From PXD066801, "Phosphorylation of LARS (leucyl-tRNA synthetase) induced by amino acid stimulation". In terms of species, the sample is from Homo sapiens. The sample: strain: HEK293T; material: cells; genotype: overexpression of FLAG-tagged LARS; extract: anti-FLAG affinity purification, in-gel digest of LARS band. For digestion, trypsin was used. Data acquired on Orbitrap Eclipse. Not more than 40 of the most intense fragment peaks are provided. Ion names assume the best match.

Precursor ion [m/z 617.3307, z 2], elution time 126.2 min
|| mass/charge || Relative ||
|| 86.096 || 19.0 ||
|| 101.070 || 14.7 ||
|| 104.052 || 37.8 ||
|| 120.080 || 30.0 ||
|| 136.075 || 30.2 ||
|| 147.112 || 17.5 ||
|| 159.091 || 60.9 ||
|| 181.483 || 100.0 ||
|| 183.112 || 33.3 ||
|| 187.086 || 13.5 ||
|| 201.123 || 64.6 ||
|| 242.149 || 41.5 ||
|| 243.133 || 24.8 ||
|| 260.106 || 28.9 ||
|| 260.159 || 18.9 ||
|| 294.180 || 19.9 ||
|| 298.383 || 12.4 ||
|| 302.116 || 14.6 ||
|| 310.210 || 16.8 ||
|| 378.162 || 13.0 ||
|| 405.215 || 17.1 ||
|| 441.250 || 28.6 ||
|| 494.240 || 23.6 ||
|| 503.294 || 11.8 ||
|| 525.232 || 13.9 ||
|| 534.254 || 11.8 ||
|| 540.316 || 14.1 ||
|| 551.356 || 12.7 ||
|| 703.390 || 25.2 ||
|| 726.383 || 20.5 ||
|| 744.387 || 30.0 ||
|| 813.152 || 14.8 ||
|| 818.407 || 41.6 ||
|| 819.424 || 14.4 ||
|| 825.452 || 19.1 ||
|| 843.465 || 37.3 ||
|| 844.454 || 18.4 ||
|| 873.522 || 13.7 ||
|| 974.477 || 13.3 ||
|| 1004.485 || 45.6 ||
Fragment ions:
260.159 y2
242.149 b2
405.215 b3
534.254 b4
744.387 b6
843.465 b7
243.133 y2-NH3
726.383 b6-H2O
825.452 b7-H2O
101.070 a1
310.210 internal PLV
441.250 internal PLVM
86.096 L/I immonium
104.052 M immonium
136.075 Y immonium
Peptide call: QLYEPLVMQL 0.99
PTMs: none
Formula: C57H92N12O16S
Mass error: -0.5 ppm
Intensity explained: 35%
Backbone bonds with an ion: 6 of 9
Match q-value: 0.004
Protein match: DNA-dependent protein kinase catalytic subunit (PRKDC, P78527)
Position in protein: 982-991
Order not shown by the fragments: Q1-L2, P5-L6, Q9-L10